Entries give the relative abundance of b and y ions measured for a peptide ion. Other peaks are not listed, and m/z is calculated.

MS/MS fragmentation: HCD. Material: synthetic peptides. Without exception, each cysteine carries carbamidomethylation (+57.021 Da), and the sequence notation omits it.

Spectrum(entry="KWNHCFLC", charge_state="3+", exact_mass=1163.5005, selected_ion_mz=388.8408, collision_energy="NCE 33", peak_list={179.048: (100, "y(1)"), 283.645: (9, "b(4)++"), 292.133: (3, "y(2)"), 315.182: (1, "b(2)"), 363.661: (37, "b(5)++"), 437.195: (22, "b(6)++"), 493.737: (4, "b(7)++"), 566.283: (16, "b(4)"), 726.314: (9, "b(5)"), 873.382: (5, "b(6)")})

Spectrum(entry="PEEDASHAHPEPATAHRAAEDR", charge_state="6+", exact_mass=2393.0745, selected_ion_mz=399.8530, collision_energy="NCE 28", peak_list={175.119: (29, "y(1)"), 227.103: (54, "b(2)"), 285.479: (25, "y(7)+++"), 290.146: (24, "y(2)"), 309.158: (9, "y(8)+++"), 325.470: (7, "b(9)+++"), 342.841: (7, "y(9)+++"), 359.186: (24, "y(6)++"), 383.654: (6, "b(7)++"), 398.871: (100, "y(11)+++"), 400.835: (16, "b(11)+++"), 419.188: (7, "y(3)"), 427.715: (79, "y(7)++"), 433.186: (25, "b(12)+++"), 463.234: (60, "y(8)++"), 471.172: (31, "b(4)"), 487.702: (31, "b(9)++"), 513.757: (77, "y(9)++"), 542.209: (5, "b(5)"), 549.276: (65, "y(10)++"), 561.263: (5, "y(5)"), 589.287: (13, "y(16)+++"), 597.802: (95, "y(11)++"), 600.749: (17, "b(11)++"), 662.324: (9, "y(12)++"), 684.794: (7, "b(13)++"), 710.850: (8, "y(13)++"), 766.300: (9, "b(7)"), 837.337: (23, "b(8)")})

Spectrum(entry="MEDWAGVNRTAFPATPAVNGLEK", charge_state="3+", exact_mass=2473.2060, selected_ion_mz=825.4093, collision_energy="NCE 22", peak_list={147.113: (3, "y(1)"), 261.090: (15, "b(2)"), 376.117: (15, "b(3)"), 389.239: (6, "y(3)"), 414.235: (17, "y(8)++"), 464.759: (7, "y(9)++"), 548.803: (100, "y(11)++"), 616.280: (17, "b(11)++"), 622.338: (31, "y(12)++"), 633.234: (15, "b(5)"), 657.856: (5, "y(13)++"), 689.814: (47, "b(12)++"), 730.409: (53, "y(7)"), 738.340: (9, "b(13)++"), 773.859: (14, "b(14)++"), 824.383: (39, "b(15)++"), 827.462: (65, "y(8)"), 843.452: (22, "y(16)++"), 921.497: (56, "y(18)++"), 928.510: (13, "y(9)"), 957.016: (34, "y(19)++"), 999.547: (7, "y(10)"), 1050.055: (11, "y(20)++"), 1096.600: (60, "y(11)"), 1107.569: (14, "y(21)++"), 1231.552: (21, "b(11)"), 1243.668: (8, "y(12)"), 1378.621: (52, "b(12)")})

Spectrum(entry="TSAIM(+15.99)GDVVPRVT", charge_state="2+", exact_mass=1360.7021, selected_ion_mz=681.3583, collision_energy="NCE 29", peak_list={120.066: (1, "y(1)"), 189.087: (8, "b(2)"), 219.134: (1, "y(2)"), 260.124: (50, "b(3)"), 373.208: (18, "b(4)"), 375.235: (5, "y(3)"), 421.740: (1, "y(8)++"), 472.288: (100, "y(4)"), 495.258: (14, "y(9)++"), 520.244: (6, "b(5)"), 551.800: (14, "y(10)++"), 571.356: (28, "y(5)"), 577.265: (1, "b(6)"), 587.318: (3, "y(11)++"), 621.829: (2, "b(12)++"), 630.834: (1, "y(12)++"), 670.425: (22, "y(6)"), 692.292: (4, "b(7)"), 785.452: (9, "y(7)"), 791.360: (4, "b(8)"), 842.473: (52, "y(8)"), 890.429: (3, "b(9)"), 989.508: (43, "y(9)"), 1102.593: (6, "y(10)"), 1173.630: (3, "y(11)"), 1260.662: (1, "y(12)")})

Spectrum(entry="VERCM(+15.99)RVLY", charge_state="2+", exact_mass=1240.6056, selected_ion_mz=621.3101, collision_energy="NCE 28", peak_list={182.081: (55, "y(1)"), 229.118: (25, "b(2)"), 295.165: (25, "y(2)"), 385.219: (22, "b(3)"), 424.697: (39, "b(6)++"), 507.255: (84, "y(7)++"), 530.773: (100, "b(8)++"), 571.776: (15, "y(8)++"), 857.401: (18, "y(6)")})

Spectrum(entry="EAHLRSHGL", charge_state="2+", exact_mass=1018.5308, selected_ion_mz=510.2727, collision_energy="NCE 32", peak_list={132.102: (13, "y(1)"), 189.123: (9, "y(2)"), 326.182: (11, "y(3)"), 338.146: (30, "b(3)"), 410.233: (100, "y(7)++"), 413.214: (9, "y(4)"), 416.215: (17, "b(7)++"), 444.725: (37, "b(8)++"), 445.751: (20, "y(8)++"), 569.315: (37, "y(5)"), 607.331: (5, "b(5)"), 682.399: (57, "y(6)"), 694.363: (6, "b(6)"), 819.458: (18, "y(7)"), 831.422: (8, "b(7)")})

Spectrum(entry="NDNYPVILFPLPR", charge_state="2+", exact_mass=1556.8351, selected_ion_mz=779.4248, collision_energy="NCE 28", peak_list={175.119: (2, "y(1)"), 230.077: (24, "b(2)"), 272.172: (5, "y(2)"), 344.120: (30, "b(3)"), 482.309: (18, "y(4)"), 507.183: (26, "b(4)"), 526.337: (9, "y(9)++"), 604.236: (1, "b(5)"), 607.868: (4, "y(10)++"), 629.377: (19, "y(5)"), 742.461: (16, "y(6)"), 816.389: (2, "b(7)"), 855.545: (13, "y(7)"), 929.473: (3, "b(8)"), 1051.666: (100, "y(9)"), 1076.541: (3, "b(9)"), 1214.730: (6, "y(10)"), 1328.772: (2, "y(11)")})

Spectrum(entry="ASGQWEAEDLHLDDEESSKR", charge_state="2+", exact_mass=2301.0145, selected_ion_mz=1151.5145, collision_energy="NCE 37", peak_list={159.076: (31, "b(2)"), 175.119: (75, "y(1)"), 303.214: (13, "y(2)"), 344.156: (42, "b(4)"), 477.278: (52, "y(4)"), 530.236: (14, "b(5)"), 606.321: (34, "y(5)"), 659.278: (25, "b(6)"), 735.363: (100, "y(6)"), 850.390: (90, "y(7)"), 859.358: (14, "b(8)"), 965.417: (70, "y(8)"), 1078.501: (100, "y(9)"), 1215.560: (88, "y(10)"), 1328.644: (43, "y(11)"), 1443.671: (29, "y(12)"), 1643.751: (29, "y(14)"), 1772.793: (15, "y(15)")})

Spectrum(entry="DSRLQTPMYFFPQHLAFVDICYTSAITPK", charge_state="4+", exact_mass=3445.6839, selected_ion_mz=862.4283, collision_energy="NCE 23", peak_list={147.113: (15, "y(1)"), 244.166: (62, "y(2)"), 345.213: (81, "y(3)"), 440.742: (12, "y(8)++"), 458.297: (13, "y(4)"), 520.758: (41, "y(9)++"), 529.334: (19, "y(5)"), 546.761: (9, "b(9)++"), 577.300: (18, "y(10)++"), 616.366: (39, "y(6)"), 620.295: (26, "b(10)++"), 684.347: (9, "y(12)++"), 693.829: (20, "b(11)++"), 694.008: (11, "b(17)+++"), 701.358: (12, "b(6)"), 717.414: (75, "y(7)"), 765.374: (19, "b(19)+++"), 880.477: (100, "y(8)"), 929.451: (19, "b(8)"), 931.456: (15, "b(15)++"), 944.449: (16, "b(23)+++"), 966.975: (31, "b(16)++"), 992.487: (17, "y(25)+++"), 1040.508: (97, "y(9)"), 1040.509: (97, "b(17)++"), 1068.516: (13, "b(27)+++"), 1090.043: (43, "b(18)++"), 1147.557: (74, "b(19)++"), 1153.592: (13, "y(10)"), 1204.099: (46, "b(20)++"), 1239.583: (20, "b(10)"), 1284.114: (12, "b(21)++")})

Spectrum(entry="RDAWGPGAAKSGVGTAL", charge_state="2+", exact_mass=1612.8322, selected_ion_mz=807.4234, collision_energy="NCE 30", peak_list={132.102: (3, "y(1)"), 203.139: (18, "y(2)"), 272.135: (31, "b(2)"), 304.187: (7, "y(3)"), 361.208: (5, "y(4)"), 406.196: (5, "b(8)++"), 460.277: (6, "y(5)"), 505.762: (4, "b(10)++"), 517.298: (8, "y(6)"), 529.252: (74, "b(4)"), 549.278: (14, "b(11)++"), 577.789: (20, "b(12)++"), 586.273: (67, "b(5)"), 604.330: (17, "y(7)"), 627.323: (22, "b(13)++"), 655.834: (7, "b(14)++"), 683.326: (12, "b(6)"), 706.357: (26, "b(15)++"), 732.425: (15, "y(8)"), 740.347: (14, "b(7)"), 741.876: (45, "b(16)++"), 803.462: (13, "y(9)"), 811.385: (77, "b(8)"), 882.422: (100, "b(9)"), 1010.517: (68, "b(10)"), 1028.573: (13, "y(12)"), 1085.595: (11, "y(13)"), 1097.549: (14, "b(11)"), 1154.570: (15, "b(12)"), 1253.639: (15, "b(13)"), 1271.674: (4, "y(14)"), 1310.660: (9, "b(14)"), 1342.711: (7, "y(15)")})

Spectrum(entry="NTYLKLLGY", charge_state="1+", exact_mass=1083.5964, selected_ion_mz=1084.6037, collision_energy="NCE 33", peak_list={182.081: (1, "y(1)"), 216.098: (45, "b(2)"), 239.103: (2, "y(2)"), 352.187: (3, "y(3)"), 379.161: (100, "b(3)"), 465.271: (1, "y(4)"), 492.245: (42, "b(4)"), 593.366: (20, "y(5)"), 620.340: (9, "b(5)"), 706.450: (5, "y(6)"), 733.424: (79, "b(6)"), 846.508: (19, "b(7)"), 869.513: (1, "y(7)"), 903.530: (4, "b(8)")})

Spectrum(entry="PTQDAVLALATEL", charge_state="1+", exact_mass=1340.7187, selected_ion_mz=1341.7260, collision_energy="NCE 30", peak_list={199.108: (6, "b(2)"), 327.166: (47, "b(3)"), 442.193: (86, "b(4)"), 513.230: (89, "b(5)"), 612.299: (100, "b(6)"), 725.383: (61, "b(7)"), 796.420: (84, "b(8)"), 909.504: (28, "b(9)"), 980.541: (15, "b(10)"), 1081.589: (3, "b(11)"), 1210.631: (2, "b(12)")})

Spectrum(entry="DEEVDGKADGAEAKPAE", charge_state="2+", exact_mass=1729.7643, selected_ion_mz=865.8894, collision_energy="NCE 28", peak_list={148.060: (1, "y(1)"), 219.098: (5, "y(2)"), 245.077: (14, "b(2)"), 316.150: (100, "y(3)"), 374.119: (31, "b(3)"), 444.245: (10, "y(4)"), 473.188: (8, "b(4)"), 515.282: (10, "y(5)"), 543.775: (1, "y(11)++"), 544.231: (1, "b(11)++"), 572.286: (9, "y(12)++"), 588.215: (5, "b(5)"), 608.752: (1, "b(12)++"), 629.799: (8, "y(13)++"), 644.325: (3, "y(6)"), 645.236: (2, "b(6)"), 679.333: (10, "y(14)++"), 708.318: (1, "b(14)++"), 715.362: (1, "y(7)"), 743.855: (8, "y(15)++"), 756.844: (6, "b(15)++"), 772.384: (9, "y(8)"), 773.331: (3, "b(7)"), 792.363: (7, "b(16)++"), 808.376: (7, "y(16)++"), 844.368: (7, "b(8)"), 887.411: (6, "y(9)"), 958.448: (11, "y(10)"), 959.395: (11, "b(9)"), 1016.417: (1, "b(10)"), 1086.543: (2, "y(11)"), 1087.454: (3, "b(11)"), 1143.564: (8, "y(12)"), 1216.496: (7, "b(12)"), 1258.591: (9, "y(13)"), 1287.534: (11, "b(13)"), 1357.659: (2, "y(14)"), 1415.629: (30, "b(14)"), 1486.702: (1, "y(15)")})

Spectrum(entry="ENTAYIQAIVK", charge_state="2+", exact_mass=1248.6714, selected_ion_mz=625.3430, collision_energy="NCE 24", peak_list={147.113: (11, "y(1)"), 244.093: (18, "b(2)"), 246.181: (14, "y(2)"), 336.226: (1, "y(6)++"), 345.140: (11, "b(3)"), 359.265: (5, "y(3)"), 416.178: (8, "b(4)"), 417.758: (4, "y(7)++"), 430.302: (12, "y(4)"), 453.276: (1, "y(8)++"), 503.800: (5, "y(9)++"), 558.361: (36, "y(5)"), 560.822: (1, "y(10)++"), 579.241: (4, "b(5)"), 671.445: (78, "y(6)"), 692.325: (1, "b(6)"), 820.384: (1, "b(7)"), 834.508: (100, "y(7)"), 891.421: (1, "b(8)"), 905.545: (35, "y(8)"), 1004.505: (1, "b(9)"), 1006.593: (29, "y(9)"), 1103.573: (1, "b(10)"), 1120.636: (1, "y(10)")})